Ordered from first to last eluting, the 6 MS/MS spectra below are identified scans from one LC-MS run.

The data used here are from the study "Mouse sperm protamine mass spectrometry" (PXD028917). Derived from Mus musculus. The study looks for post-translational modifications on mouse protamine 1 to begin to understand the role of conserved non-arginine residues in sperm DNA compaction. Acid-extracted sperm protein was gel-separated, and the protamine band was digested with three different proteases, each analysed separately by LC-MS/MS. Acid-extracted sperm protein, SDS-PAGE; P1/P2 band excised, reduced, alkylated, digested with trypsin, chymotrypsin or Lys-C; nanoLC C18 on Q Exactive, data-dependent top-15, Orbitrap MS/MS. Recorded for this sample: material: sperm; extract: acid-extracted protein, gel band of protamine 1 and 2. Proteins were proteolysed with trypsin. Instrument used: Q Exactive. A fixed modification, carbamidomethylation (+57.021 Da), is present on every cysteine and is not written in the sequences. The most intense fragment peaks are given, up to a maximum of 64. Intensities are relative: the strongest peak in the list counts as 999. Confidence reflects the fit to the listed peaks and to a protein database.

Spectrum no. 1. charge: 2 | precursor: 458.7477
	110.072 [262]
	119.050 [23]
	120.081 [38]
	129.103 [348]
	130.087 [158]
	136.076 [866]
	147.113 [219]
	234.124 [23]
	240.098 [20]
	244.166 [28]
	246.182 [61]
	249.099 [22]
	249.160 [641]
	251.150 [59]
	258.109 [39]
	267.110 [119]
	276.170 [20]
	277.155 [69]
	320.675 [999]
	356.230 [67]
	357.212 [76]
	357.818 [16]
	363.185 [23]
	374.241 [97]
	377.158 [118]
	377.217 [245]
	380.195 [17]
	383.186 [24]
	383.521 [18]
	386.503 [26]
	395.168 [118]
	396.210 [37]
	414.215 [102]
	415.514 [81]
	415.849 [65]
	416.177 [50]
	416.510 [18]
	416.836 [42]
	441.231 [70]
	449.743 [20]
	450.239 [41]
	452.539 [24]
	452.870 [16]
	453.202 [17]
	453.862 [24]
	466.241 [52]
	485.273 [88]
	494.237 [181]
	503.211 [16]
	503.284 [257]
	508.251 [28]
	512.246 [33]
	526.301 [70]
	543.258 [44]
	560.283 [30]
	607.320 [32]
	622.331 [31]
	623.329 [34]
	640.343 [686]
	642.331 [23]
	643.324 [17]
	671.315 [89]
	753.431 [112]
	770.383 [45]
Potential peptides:
* YLHEQVK, probability 0.99
Mods: none | Calculated monoisotopic mass: 915.4814 Da | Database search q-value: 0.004 | Residues the ladder does not order: none
Identified fragments: 110.07 [imm(H)]; 129.10 [y1-H2O+]; 130.09 [y1-NH3+]; 136.08 [imm(Y)]; 147.11 [y1+]; 240.10 [internal EQ-H2O]; 246.18 [y2+]; 249.10 [internal HE-H2O]; 249.16 [a2+]; 251.15 [internal LH]; 258.11 [internal EQ]; 267.11 [internal HE]; 277.16 [b2+]; 320.68 [y5++]; 356.23 [y3-H2O+]; 357.21 [y3-NH3+]; 374.24 [y3+]; 377.16 [internal HEQ-H2O]; 377.22 [y6++]; 380.20 [internal LHE]; 395.17 [internal HEQ]; 414.22 [b3+]; 449.74 [parent-H2O++]; 450.24 [parent-NH3++]; 485.27 [y4-H2O+]; 494.24 [internal HEQV]; 503.28 [y4+]; 508.25 [internal LHEQ]; 543.26 [b4+]; 622.33 [y5-H2O+]; 640.34 [y5+]; 643.32 [a5+]; 671.32 [b5+]; 753.43 [y6+]; 770.38 [b6+]

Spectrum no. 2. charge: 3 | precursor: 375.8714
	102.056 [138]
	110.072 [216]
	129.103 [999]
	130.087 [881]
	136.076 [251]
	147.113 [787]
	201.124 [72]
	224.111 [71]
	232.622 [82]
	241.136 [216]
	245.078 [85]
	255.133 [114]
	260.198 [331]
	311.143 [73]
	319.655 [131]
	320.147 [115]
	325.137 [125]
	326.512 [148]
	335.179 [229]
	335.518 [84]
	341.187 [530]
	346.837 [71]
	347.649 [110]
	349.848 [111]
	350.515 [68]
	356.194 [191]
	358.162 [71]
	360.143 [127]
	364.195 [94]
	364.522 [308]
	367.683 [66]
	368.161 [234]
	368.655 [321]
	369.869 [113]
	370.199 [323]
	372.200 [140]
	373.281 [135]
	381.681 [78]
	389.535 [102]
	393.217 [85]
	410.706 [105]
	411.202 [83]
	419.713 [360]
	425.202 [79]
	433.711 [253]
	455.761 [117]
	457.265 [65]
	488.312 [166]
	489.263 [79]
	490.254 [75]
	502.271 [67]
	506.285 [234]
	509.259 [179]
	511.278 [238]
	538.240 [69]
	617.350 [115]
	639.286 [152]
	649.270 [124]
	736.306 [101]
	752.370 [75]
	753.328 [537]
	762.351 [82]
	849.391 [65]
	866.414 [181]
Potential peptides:
* NTRHEDILK, probability 0.99
Mods: none | Calculated monoisotopic mass: 1124.5938 Da | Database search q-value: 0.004 | Residues the ladder does not order: none
Identified fragments: 102.06 [imm(E)]; 110.07 [imm(H)]; 129.10 [y1-H2O+]; 130.09 [y1-NH3+]; 147.11 [y1+]; 245.08 [internal ED]; 255.13 [b4++]; 260.20 [y2+]; 311.14 [b5-NH3++]; 319.66 [b5++]; 358.16 [internal EDI]; 368.16 [b6-H2O++]; 368.66 [b6-NH3++]; 369.87 [parent-H2O+++]; 370.20 [parent-NH3+++]; 372.20 [b3+]; 373.28 [y3+]; 425.20 [b7-NH3++]; 433.71 [b7++]; 455.76 [y7++]; 488.31 [y4+]; 490.25 [b8++]; 506.29 [y8++]; 509.26 [b4+]; 538.24 [internal RHED]; 617.35 [y5+]; 736.31 [b6-NH3+]; 753.33 [b6+]; 849.39 [b7-NH3+]; 866.41 [b7+]

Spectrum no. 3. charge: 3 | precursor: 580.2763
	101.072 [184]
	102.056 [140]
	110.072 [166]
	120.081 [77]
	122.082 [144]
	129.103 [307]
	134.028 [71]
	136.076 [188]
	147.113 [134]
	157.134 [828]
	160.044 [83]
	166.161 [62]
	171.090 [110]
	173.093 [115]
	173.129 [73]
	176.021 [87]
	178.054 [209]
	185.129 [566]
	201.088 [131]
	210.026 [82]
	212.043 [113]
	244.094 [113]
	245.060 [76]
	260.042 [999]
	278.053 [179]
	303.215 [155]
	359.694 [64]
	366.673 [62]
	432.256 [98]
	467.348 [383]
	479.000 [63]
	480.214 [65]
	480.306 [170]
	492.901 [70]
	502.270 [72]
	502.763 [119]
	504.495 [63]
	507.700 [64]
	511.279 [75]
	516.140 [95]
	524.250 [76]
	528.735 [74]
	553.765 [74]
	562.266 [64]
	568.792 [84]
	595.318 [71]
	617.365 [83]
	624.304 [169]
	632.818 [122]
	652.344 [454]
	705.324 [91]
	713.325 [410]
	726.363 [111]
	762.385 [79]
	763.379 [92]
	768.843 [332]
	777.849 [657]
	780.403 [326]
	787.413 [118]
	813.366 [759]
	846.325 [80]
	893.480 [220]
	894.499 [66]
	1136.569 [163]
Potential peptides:
* LAECQ(deam)DQLQGYERK, probability 0.98
Mods: deamidation on Q5 | Calculated monoisotopic mass: 1737.7992 Da | Residues the ladder does not order: C4-Q5
Identified fragments: 101.07 [imm(Q)]; 102.06 [imm(E)]; 129.10 [y1-H2O+]; 136.08 [imm(Y)]; 147.11 [y1+]; 157.13 [a2+]; 173.09 [internal AE-CO]; 185.13 [b2+]; 201.09 [internal AE]; 244.09 [internal DQ]; 303.22 [y2+]; 432.26 [y3+]; 502.27 [y8-H2O++]; 502.76 [y8-NH3++]; 511.28 [y8++]; 568.79 [y9++]; 595.32 [y4+]; 624.30 [y10-H2O++]; 652.34 [y5+]; 713.33 [y11++]; 762.39 [y6-H2O+]; 763.38 [y6-NH3+]; 768.84 [y12-H2O++]; 777.85 [y12++]; 780.40 [y6+]; 813.37 [y13++]; 846.33 [b7+]; 893.48 [y7+]; 1136.57 [y9+]

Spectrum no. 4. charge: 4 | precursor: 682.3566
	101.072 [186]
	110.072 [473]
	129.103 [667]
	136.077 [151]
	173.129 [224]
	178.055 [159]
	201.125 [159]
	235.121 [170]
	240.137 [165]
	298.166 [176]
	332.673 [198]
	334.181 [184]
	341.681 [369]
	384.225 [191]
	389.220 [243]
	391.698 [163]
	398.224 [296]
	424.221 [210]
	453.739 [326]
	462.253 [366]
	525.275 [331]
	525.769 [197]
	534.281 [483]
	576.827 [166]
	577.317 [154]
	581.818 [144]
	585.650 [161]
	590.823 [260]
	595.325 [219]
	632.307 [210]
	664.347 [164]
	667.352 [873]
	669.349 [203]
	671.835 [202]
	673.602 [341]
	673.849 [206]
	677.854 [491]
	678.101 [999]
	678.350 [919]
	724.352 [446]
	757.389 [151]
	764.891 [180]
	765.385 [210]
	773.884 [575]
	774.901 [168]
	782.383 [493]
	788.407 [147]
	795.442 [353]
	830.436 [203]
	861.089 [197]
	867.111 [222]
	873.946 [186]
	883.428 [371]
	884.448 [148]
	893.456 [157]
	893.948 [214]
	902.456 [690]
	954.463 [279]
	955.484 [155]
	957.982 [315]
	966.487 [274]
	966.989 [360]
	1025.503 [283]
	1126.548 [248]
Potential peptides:
* KESIHSIQGSIVSPHTAATN(deam)GGYSRK, probability 0.99
Mods: deamidation on N20 | Calculated monoisotopic mass: 2725.3784 Da | Residues the ladder does not order: K1-H5, S13-P14, G21-K26
Identified fragments: 101.07 [imm(Q)]; 110.07 [imm(H)]; 129.10 [y1-H2O+]; 136.08 [imm(Y)]; 173.13 [internal SI-CO]; 201.13 [internal SI]; 235.12 [internal PH]; 240.14 [b2-H2O+]; 298.17 [b5++]; 332.67 [b6-H2O++]; 334.18 [y6++]; 341.68 [b6++]; 389.22 [b7-H2O++]; 391.70 [y7++]; 398.22 [b7++]; 453.74 [b8-NH3++]; 462.25 [b8++]; 525.28 [b10-H2O++]; 525.77 [b10-NH3++]; 534.28 [b10++]; 577.32 [b5-H2O+]; 581.82 [b11-H2O++]; 590.82 [b11++]; 595.33 [b5+]; 632.31 [y12++]; 664.35 [b6-H2O+]; 667.35 [y6+]; 671.84 [y13-H2O++]; 677.85 [parent-H2O++++]; 678.10 [parent-NH3++++]; 678.35 [parent-NH3++++ iso1]; 724.35 [y14++]; 764.89 [y15-H2O++]; 765.39 [y15-NH3++]; 773.88 [y15++]; 782.38 [y7+]; 795.44 [b7+]; 830.44 [y16++]; 873.95 [y17++]; 883.43 [y8+]; 893.46 [y18-H2O++]; 893.95 [y18-NH3++]; 902.46 [y18++]; 954.46 [y9+]; 957.98 [y19-NH3++]; 966.49 [y19++]; 966.99 [y19++ iso1]; 1025.50 [y10+]; 1126.55 [y11+]

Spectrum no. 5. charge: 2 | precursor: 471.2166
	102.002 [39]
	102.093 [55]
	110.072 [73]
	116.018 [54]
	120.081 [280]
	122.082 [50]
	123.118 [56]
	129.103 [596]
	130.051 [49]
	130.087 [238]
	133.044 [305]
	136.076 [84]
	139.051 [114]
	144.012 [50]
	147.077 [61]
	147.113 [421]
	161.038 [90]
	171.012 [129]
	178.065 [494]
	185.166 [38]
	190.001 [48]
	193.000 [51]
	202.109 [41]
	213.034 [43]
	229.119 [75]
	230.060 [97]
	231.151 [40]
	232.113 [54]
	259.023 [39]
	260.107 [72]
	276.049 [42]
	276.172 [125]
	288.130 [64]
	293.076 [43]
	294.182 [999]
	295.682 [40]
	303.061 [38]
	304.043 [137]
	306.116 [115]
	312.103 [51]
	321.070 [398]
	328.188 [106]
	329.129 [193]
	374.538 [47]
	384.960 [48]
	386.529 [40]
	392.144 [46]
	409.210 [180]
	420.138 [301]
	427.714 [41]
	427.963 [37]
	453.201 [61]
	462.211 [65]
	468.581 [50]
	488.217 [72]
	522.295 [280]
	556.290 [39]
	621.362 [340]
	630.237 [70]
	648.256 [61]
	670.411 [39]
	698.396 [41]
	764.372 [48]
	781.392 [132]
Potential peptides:
* CCVLDFK, probability 0.99
Mods: only the fixed ones | Calculated monoisotopic mass: 940.4147 Da | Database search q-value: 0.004 | Residues the ladder does not order: none
Identified fragments: 120.08 [imm(F)]; 129.10 [y1-H2O+]; 130.09 [y1-NH3+]; 133.04 [a1+]; 147.11 [y1+]; 229.12 [internal LD]; 232.11 [internal CV-CO]; 260.11 [internal CV]; 276.17 [y2-H2O+]; 293.08 [a2+]; 294.18 [y2+]; 303.06 [b2-H2O+]; 321.07 [b2+]; 328.19 [internal VLD]; 392.14 [a3+]; 409.21 [y3+]; 420.14 [b3+]; 462.21 [parent-H2O++]; 488.22 [internal CVLD]; 522.30 [y4+]; 621.36 [y5+]; 630.24 [b5-H2O+]; 648.26 [b5+]; 764.37 [y6-NH3+]; 781.39 [y6+]

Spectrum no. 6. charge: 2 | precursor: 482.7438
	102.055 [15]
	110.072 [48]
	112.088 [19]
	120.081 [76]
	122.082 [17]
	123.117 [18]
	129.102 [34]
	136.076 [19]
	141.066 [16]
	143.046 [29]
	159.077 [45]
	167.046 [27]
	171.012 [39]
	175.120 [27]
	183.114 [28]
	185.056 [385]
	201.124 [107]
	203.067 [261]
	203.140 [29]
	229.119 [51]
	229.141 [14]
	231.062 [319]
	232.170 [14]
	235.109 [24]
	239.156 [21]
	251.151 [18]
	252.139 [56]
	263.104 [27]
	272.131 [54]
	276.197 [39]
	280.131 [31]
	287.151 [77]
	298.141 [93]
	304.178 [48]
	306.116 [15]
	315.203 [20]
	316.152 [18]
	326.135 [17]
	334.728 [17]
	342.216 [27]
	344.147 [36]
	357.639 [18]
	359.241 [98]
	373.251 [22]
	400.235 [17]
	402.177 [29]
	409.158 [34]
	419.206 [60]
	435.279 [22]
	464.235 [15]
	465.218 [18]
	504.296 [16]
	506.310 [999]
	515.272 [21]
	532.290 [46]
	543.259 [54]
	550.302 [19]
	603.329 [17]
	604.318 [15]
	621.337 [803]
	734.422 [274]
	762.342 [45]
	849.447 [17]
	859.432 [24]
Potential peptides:
* DDLDFRLA, probability 0.99
Mods: none | Calculated monoisotopic mass: 963.4662 Da | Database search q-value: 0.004 | Residues the ladder does not order: L7-A8
Identified fragments: 112.09 [imm(R-NH3)]; 120.08 [imm(F)]; 201.12 [internal DL-CO]; 203.07 [a2+]; 203.14 [y2+]; 229.12 [internal DL]; 231.06 [b2+]; 235.11 [internal DF-CO]; 263.10 [internal DF]; 304.18 [internal FR]; 316.15 [a3+]; 326.14 [b3-H2O+]; 342.22 [y3-NH3+]; 344.15 [b3+]; 359.24 [y3+]; 419.21 [internal DFR]; 506.31 [y4+]; 532.29 [internal LDFR]; 603.33 [y5-H2O+]; 621.34 [y5+]; 734.42 [y6+]; 762.34 [b6+]; 849.45 [y7+]